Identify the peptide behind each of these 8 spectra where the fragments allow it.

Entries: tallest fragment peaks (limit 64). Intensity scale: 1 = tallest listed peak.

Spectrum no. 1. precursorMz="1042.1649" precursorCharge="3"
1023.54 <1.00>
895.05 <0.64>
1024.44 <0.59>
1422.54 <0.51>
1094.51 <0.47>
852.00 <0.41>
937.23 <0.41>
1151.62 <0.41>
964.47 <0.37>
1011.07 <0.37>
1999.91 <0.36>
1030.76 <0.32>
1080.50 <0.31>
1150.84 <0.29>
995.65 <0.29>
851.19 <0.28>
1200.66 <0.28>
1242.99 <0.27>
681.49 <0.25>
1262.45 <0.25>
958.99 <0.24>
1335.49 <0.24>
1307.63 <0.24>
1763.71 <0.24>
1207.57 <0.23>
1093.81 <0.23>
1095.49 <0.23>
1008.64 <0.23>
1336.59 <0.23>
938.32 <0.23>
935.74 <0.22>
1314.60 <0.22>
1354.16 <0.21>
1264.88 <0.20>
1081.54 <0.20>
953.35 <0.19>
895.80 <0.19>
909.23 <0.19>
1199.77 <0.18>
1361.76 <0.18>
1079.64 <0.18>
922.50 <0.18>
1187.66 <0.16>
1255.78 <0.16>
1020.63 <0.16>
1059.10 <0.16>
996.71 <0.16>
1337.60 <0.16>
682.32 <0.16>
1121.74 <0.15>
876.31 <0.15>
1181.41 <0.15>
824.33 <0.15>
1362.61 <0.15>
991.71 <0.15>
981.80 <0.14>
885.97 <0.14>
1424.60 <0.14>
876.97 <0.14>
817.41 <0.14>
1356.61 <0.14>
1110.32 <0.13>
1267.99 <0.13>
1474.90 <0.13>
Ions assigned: y8 = 817.41, y9 = 964.47, y12 = 1361.76, y12 2+ = 681.49, y15 2+ = 852.00, y16 2+ = 895.05, y18 2+ = 1023.54, y19 2+ = 1059.10, y20 2+ = 1094.51, y21 2+ = 1150.84, y22 2+ = 1200.66, y23 2+ = 1264.88, y24 2+ = 1314.60, b7 = 824.33, b8 = 937.23, b10 = 1079.64, b11 = 1207.57, b12 = 1335.49, b13 = 1422.54, b16 = 1763.71, b8 13C = 938.32, b12 13C = 1336.59, y12 13C = 1362.61
Proposed sequence: YEGFVEVLAAQQSPEN(deam)PNWFQGTADAVR
Confidence: 65%
Not ruled out: YEGFVEVLAAQQSPENPN(deam)WFQGTADAVR, probability 10%; YEGFVEVLAAQQSPENPNWFQGTADAVR selected as M+1, probability 10%
From protein: Glucose-1-phosphate adenylyltransferase (KP509_04G056800, A0A8T2UX83)
Position in protein: 174-201

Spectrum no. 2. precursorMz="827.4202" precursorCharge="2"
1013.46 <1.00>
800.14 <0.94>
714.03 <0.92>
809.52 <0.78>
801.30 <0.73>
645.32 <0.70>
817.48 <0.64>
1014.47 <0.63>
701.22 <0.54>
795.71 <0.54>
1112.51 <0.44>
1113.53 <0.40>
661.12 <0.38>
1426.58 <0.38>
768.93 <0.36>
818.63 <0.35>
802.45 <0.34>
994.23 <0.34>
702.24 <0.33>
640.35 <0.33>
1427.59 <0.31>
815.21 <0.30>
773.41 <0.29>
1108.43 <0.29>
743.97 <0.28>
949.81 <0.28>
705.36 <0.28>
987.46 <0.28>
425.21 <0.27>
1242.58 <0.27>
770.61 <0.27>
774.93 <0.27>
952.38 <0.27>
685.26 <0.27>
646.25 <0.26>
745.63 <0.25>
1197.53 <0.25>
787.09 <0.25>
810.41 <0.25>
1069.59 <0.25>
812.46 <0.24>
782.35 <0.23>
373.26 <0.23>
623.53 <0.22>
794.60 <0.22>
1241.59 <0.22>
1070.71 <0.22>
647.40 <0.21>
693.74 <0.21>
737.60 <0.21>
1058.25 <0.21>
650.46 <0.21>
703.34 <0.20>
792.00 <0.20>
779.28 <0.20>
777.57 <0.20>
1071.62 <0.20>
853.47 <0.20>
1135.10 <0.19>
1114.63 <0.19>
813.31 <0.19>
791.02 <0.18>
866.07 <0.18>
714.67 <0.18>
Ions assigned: y3 = 425.21, y5 = 701.22, y6 = 800.14, y8 = 1013.46, y9 = 1112.51, y10 = 1241.59, y11 2+ = 685.26, y12 = 1426.58, y12 2+ = 714.03, y13 2+ = 770.61, b6 = 640.35, b8 = 853.47, b9 = 952.38, y6-H2O = 782.35, y8 13C = 1014.47, y12 13C = 1427.59
Proposed sequence: LIGQEVNVVM(ox)EYSR selected as M+1
Confidence: 99%
Elemental formula: C71H117N19O24S
Monoisotopic mass: 1651.8240 Da
Cleavages seen: 9 of 13
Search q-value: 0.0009
From protein: Ribonuclease (KP509_26G032900, A0A8T2RM75)
Position in protein: 442-455

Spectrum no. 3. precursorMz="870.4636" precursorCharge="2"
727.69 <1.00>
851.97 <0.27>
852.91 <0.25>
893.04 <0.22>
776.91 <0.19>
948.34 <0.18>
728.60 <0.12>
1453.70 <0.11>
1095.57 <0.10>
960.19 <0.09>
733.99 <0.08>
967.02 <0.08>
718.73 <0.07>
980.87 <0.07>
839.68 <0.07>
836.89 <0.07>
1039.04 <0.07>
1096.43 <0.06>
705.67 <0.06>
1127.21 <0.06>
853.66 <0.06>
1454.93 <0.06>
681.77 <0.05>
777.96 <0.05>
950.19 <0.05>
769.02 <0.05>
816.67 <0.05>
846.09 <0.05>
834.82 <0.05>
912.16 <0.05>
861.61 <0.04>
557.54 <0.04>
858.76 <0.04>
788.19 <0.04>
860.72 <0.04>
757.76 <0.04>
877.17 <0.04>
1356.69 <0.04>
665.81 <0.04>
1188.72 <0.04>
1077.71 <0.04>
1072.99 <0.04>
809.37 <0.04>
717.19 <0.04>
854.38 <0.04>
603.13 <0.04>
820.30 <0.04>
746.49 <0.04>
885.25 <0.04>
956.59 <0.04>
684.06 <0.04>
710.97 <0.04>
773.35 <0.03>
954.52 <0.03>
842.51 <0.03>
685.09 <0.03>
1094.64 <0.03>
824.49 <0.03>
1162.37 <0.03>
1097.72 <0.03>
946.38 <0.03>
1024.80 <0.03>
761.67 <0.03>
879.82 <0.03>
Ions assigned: y8 = 948.34, y9 = 1095.57, y11 = 1356.69, y12 = 1453.70, y12 2+ = 727.69, y13 2+ = 776.91, b7-H2O = 773.35, b9-NH3 = 946.38, y9 13C = 1096.43
Proposed sequence: EGVPNFFATFIEVLR selected as M+1
Confidence: 75%

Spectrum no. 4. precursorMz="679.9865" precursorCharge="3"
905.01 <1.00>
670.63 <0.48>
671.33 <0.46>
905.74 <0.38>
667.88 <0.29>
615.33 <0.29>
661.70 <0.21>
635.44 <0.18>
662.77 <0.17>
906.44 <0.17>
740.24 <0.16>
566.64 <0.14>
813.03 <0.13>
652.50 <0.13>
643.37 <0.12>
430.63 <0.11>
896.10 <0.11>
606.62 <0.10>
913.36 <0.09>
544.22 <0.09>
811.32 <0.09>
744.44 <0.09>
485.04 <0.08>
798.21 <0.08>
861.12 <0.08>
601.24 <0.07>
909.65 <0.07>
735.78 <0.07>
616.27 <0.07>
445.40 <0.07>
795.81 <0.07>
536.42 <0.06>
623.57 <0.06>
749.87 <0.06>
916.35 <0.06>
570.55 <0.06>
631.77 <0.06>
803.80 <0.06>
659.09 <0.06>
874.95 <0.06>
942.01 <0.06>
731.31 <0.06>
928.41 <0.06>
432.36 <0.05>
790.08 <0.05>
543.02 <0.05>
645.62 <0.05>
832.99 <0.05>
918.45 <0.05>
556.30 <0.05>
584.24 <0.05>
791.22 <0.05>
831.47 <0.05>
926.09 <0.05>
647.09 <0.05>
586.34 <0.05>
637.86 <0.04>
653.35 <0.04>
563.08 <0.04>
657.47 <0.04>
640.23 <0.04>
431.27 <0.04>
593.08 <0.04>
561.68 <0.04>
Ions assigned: y10 2+ = 566.64, y12 2+ = 671.33, y13 2+ = 740.24, y17 2+ = 905.01, b5 = 430.63
Proposed sequence: DISGGEHPLPDQEEVSAEK selected as M+1
Confidence: 99%
Elemental formula: C85H133N23O35
Monoisotopic mass: 2035.9334 Da
Cleavages seen: 5 of 18
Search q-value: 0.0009
From protein: Uncharacterized protein (KP509_34G055000, A0A8T2QK62)
Position in protein: 9853-9871

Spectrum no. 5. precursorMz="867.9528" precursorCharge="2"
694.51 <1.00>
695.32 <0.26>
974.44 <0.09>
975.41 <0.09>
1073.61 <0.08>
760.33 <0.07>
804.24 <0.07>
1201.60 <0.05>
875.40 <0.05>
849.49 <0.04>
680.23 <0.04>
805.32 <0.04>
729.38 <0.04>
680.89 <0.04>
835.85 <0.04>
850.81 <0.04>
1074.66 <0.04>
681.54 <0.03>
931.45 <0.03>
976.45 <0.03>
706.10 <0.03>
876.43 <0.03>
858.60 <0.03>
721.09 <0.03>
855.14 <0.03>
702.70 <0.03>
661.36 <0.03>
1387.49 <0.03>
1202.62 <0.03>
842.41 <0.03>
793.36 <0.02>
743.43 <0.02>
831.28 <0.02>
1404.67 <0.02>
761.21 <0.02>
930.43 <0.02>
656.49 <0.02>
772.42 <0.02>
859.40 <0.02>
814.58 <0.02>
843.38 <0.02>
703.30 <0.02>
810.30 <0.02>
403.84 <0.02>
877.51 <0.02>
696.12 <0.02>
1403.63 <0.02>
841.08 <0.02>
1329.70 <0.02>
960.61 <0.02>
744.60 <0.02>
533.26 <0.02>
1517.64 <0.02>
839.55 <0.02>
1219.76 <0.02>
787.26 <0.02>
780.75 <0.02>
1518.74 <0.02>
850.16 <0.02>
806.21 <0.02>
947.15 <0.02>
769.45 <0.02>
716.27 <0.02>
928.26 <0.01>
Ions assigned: y7 = 804.24, y8 = 875.40, y9 = 974.44, y10 = 1073.61, y11 = 1201.60, y13 2+ = 729.38, b4 = 533.26, b5 = 661.36, b6 = 760.33, b8 = 930.43, b12 = 1403.63, b6-NH3 = 743.43, b7-NH3 = 842.41, parent-H2O 2+ = 858.60, b6 13C = 761.21, y7 13C = 805.32, y8 13C = 876.43, y10 13C = 1074.66, y11 13C = 1202.62
Proposed sequence: IYQQQVVANC(cam)QALAK selected as M+1
Confidence: 99%
Elemental formula: C75H124N22O23S
Monoisotopic mass: 1732.8930 Da
Cleavages seen: 7 of 14
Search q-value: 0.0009
From protein: Serine hydroxymethyltransferase (KP509_03G092000, A0A8T2VDI4)
Position in protein: 356-370

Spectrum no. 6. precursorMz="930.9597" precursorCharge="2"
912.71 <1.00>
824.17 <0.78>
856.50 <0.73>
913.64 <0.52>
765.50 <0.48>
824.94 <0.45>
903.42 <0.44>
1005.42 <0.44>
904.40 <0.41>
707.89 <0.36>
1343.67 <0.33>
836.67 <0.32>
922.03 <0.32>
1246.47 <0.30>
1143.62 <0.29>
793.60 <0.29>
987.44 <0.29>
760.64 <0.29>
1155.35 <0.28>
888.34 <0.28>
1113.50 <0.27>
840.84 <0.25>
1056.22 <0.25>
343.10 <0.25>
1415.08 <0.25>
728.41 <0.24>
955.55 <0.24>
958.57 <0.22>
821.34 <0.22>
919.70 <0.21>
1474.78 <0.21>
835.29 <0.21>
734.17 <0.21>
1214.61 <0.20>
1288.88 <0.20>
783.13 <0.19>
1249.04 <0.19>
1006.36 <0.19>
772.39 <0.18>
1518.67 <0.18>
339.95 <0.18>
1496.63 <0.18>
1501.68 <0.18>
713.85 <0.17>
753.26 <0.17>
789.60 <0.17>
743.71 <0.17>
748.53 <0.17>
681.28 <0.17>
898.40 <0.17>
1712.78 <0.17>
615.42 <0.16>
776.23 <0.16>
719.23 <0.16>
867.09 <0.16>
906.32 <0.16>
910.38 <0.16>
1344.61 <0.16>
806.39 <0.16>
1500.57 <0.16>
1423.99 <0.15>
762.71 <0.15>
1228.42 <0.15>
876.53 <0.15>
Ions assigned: y3 = 343.10, y6 = 615.42, y7 = 728.41, y8 = 856.50, y9 = 955.55, y11 = 1113.50, y12 = 1214.61, y13 = 1343.67, y14 = 1474.78, b9 = 906.32, b10 = 1005.42, b12 = 1246.47, b15 = 1518.67, b9-H2O = 888.34, b10-H2O = 987.44, b12-H2O = 1228.42, b15-H2O = 1500.57, b15-NH3 = 1501.68, parent-H2O 2+ = 922.03, b10 13C = 1006.36, y13 13C = 1344.61
Proposed sequence: ISDAMETGTVQINSAPAR
Confidence: 99%
Elemental formula: C76H129N23O29S
Monoisotopic mass: 1859.9047 Da
Cleavages seen: 9 of 17
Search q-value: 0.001

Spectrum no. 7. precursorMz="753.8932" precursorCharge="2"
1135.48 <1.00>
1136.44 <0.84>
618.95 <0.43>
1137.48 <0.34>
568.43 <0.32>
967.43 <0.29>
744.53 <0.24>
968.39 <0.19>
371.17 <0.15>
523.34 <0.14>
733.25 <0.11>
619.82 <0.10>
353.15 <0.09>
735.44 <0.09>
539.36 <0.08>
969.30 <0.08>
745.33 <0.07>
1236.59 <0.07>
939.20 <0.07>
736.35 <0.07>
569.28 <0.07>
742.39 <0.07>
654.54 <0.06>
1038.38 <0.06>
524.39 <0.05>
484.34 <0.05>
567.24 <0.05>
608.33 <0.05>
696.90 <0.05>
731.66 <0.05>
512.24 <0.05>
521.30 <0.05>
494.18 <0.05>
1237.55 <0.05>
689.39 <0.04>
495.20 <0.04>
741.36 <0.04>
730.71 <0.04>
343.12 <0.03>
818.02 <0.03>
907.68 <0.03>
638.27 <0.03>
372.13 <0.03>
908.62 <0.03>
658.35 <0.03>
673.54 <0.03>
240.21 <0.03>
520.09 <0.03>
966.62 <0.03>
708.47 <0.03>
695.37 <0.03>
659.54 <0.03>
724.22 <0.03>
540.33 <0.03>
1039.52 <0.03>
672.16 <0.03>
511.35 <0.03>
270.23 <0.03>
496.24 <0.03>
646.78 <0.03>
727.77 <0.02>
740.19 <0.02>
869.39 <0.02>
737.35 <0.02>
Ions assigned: y4 = 496.24, y5 = 567.24, y6 = 638.27, y9 = 967.43, y10 = 1038.38, y11 = 1135.48, y11 2+ = 568.43, y12 = 1236.59, y12 2+ = 618.95, y14 2+ = 696.90, b3 = 270.23, b4 = 371.17, b6 = 539.36, b8 = 737.35, b4-H2O = 353.15, b6-H2O = 521.30, a4 = 343.12, a6 = 511.35, a7 = 608.33, parent-H2O 2+ = 744.53, b4 13C = 372.13, b6 13C = 540.33, y9 13C = 968.39, y10 13C = 1039.52, y11 13C = 1136.44, y12 13C = 1237.55
Proposed sequence: LGVTPAPTMAAFSSR selected as M+1
Confidence: 99%
Elemental formula: C66H108N18O20S
Monoisotopic mass: 1504.7708 Da
Cleavages seen: 9 of 14
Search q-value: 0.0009
From protein: Subtilisin-like protease SBT1.7 (KP509_16G007400, A0A8T2SYH5)
Position in protein: 491-505

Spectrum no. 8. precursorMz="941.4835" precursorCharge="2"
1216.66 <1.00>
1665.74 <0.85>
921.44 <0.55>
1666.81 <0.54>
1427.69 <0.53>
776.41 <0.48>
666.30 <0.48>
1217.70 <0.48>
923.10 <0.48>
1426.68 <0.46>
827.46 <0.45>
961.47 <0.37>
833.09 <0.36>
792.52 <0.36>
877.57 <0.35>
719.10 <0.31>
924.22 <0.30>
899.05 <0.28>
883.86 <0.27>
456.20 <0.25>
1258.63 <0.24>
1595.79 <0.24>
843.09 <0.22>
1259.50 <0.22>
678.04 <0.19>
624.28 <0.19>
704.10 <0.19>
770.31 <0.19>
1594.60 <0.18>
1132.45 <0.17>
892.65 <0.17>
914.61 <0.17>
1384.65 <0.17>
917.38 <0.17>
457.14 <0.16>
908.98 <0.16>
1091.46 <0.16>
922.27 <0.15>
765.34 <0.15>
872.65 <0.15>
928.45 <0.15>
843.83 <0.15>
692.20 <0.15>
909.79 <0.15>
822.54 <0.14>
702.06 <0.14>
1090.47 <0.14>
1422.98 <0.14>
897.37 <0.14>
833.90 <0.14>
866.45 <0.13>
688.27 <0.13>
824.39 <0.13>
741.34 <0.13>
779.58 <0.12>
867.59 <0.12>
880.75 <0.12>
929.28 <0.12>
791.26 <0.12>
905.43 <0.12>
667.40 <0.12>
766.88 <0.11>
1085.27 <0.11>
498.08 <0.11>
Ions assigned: y5 = 456.20, y7 = 624.28, y9 = 792.52, y10 = 921.44, y13 = 1216.66, y15 = 1384.65, b7 = 666.30, b10 = 961.47, b11 = 1090.47, b13 = 1258.63, b15 = 1426.68, b18 = 1665.74, b7 13C = 667.40, y10 13C = 922.27, y13 13C = 1217.70, b13 13C = 1259.50, b18 13C = 1666.81
Proposed sequence: EVAPTPAPPTEPAPAPAAPT
Confidence: 90%
Elemental formula: C85H132N20O28
Monoisotopic mass: 1880.9520 Da
Cleavages seen: 7 of 19
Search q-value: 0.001
From protein: Uncharacterized protein (KP509_09G022000, A0A8T2TYN5)
Position in protein: 252-271

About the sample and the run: Sample species: Ceratopteris richardii. The proteins were cleaved with trypsin. Acquisition instrument: Orbitrap Fusion. Fragment m/z values are accurate only to about 0.5.